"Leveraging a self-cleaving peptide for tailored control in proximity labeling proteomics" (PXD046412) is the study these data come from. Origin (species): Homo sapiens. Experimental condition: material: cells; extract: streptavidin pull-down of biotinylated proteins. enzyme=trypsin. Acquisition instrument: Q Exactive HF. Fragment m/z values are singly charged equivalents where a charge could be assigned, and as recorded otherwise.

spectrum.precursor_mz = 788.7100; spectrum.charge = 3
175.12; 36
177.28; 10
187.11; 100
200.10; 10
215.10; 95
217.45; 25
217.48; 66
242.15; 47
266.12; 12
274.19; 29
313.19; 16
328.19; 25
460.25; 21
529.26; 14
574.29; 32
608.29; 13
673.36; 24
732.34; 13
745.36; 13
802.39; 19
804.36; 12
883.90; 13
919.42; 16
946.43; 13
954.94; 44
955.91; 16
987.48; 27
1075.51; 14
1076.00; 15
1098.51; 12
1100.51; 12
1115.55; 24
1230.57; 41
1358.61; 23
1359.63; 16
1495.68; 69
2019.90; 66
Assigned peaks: [(175.12, "y1"), (187.11, "a2"), (200.10, "internal QA"), (215.10, "b2"), (242.15, "internal LQ"), (266.12, "internal HQ"), (274.19, "y2"), (313.19, "internal LQA"), (328.19, "b3"), (460.25, "y4"), (574.29, "y5"), (673.36, "y6"), (804.36, "y14-NH3++"), (883.90, "y16++"), (919.42, "y17++"), (946.43, "y18-NH3++"), (954.94, "y18++"), (987.48, "y9"), (1075.51, "y20++"), (1098.51, "y10-NH3"), (1115.55, "y10"), (1230.57, "y11"), (1359.63, "b13-H2O"), (1495.68, "y13"), (2019.90, "y19-NH3")]
Putative peptide: DVLQAAAAEHQDQGQEVNGEVR, 99%
Mods: none
Formula: C96H154N32O38
Theoretical neutral mass: 2363.1102 Da
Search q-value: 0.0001
Taxon: Homo sapiens
Precursor neutral mass: 2363.108 Da
Residues the ladder does not order: D1-V2, A7-E9, H10-Q11, G14-E16, G19-E20